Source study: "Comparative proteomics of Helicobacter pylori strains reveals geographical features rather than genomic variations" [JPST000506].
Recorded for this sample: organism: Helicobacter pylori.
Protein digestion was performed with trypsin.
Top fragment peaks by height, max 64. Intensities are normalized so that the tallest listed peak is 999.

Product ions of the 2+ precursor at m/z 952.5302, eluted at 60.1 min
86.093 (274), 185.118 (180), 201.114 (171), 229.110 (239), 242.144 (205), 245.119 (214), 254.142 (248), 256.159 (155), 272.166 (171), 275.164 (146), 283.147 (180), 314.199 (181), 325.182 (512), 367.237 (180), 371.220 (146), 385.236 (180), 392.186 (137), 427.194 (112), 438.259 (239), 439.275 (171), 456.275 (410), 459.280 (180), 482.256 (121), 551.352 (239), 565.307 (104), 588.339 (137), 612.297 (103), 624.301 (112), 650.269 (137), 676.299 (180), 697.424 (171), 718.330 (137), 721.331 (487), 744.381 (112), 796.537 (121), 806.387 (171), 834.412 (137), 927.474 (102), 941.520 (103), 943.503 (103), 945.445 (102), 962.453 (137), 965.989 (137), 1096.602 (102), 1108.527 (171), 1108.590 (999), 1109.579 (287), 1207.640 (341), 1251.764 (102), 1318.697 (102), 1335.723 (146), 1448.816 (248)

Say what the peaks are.
- y2 +QK, 275.164
- y4 +AL, 459.280
- y5 +E, 588.339
- y9, 1108.590
- y10 +V, 1207.640
- y11 +Q, 1335.723
- y12 +I, 1448.816
- b3 +ALA, 256.159
- b5 +SL, 456.275
- b7 +IQ, 697.424
- y3-NH3, 371.220
- y11-NH3, 1318.697
- b4-H2O, 325.182
- b5-H2O, 438.259
- b6-H2O, 551.352
- precursor-H2O^2, 943.503
- int LAS, 272.166
- int PFFEEA, 721.331
- y9 isotope, 1109.579

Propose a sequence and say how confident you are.
ALASLIQVPFFEEALQK (99%)

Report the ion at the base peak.
The m/z 1108.590 peak is y9, meaning the last 9 residues (PFFEEALQK), charge 1+.

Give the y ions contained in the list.
y2, y4, y5, y9, y10, y11 and y12.